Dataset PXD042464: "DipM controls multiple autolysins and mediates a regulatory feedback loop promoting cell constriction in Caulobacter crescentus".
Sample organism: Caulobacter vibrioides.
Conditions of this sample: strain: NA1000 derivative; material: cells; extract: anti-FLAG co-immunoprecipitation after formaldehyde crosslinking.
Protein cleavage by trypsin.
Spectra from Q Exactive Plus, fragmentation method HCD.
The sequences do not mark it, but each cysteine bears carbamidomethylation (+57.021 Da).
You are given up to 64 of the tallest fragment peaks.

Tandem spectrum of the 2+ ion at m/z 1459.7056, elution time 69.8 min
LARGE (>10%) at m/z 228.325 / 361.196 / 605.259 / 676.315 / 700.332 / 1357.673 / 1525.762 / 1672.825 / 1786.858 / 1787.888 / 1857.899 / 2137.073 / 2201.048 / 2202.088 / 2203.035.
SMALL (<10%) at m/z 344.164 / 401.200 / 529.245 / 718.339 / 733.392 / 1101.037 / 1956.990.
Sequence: GM[Oxidation]DTLALPM[Oxidation]VANFPAPPTEEASTAIWR
Conf.: 90%
Chemical formula: C129H200N32O41S2
Share of listed intensity explained: 80%
Protein: Soluble lytic murein transglycosylase SdpA (sdpA, A0A0H3C7P1)
Precursor neutral mass: 2917.397 Da
Order not fixed by the main ion series: G1-A6, P8-M9, P14-A15, P16-A21, S22-I25, W26-R27
Peak labels:
- y(2)-NH3, 344.16
- y(2), 361.20
- int. DTLA, 401.20
- int. PM[Oxidation]VAN, 529.25
- b(6), 605.26
- b(7)-H2O, 700.33
- b(7), 718.34
- y(6), 733.39
- y(20)++, 1101.04
- y(12), 1357.67
- y(14), 1525.76
- y(15), 1672.83
- y(16), 1786.86
- y(17), 1857.90
- y(18), 1956.99
- y(20)-CH4SO, 2137.07
- y(20), 2201.05